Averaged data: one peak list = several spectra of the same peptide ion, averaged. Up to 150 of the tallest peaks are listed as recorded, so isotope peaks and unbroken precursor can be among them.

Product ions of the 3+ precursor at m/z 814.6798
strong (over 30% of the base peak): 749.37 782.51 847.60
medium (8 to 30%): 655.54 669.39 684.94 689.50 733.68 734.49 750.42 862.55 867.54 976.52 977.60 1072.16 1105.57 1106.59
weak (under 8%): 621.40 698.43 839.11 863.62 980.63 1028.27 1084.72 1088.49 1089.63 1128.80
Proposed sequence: VS(+79.97)NMEMHSNNIENISNC(+57.02)IQK (prob. 50%) or VSNMEMHS(+79.97)NNIENISNC(+57.02)IQK (prob. 40%)
Labelled peaks under the best match:
- 669.39: b11²⁺
- 684.94: b12-H3PO4²⁺
- 733.68: b12²⁺
- 749.37: y6
- 750.42: y6 M+1
- 782.51: precursor-H3PO4³⁺
- 847.60: b14²⁺
- 862.55: y7
- 863.62: y7 M+1
- 976.52: y8
- 977.60: y8 M+1
- 1028.27: b17²⁺
- 1084.72: b18²⁺
- 1105.57: y9
- 1106.59: y9 M+1

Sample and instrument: In terms of species, the sample is from Plasmodium falciparum. MS/MS fragmentation: CID. Fragment masses are of low resolution, good to about 0.5 m/z.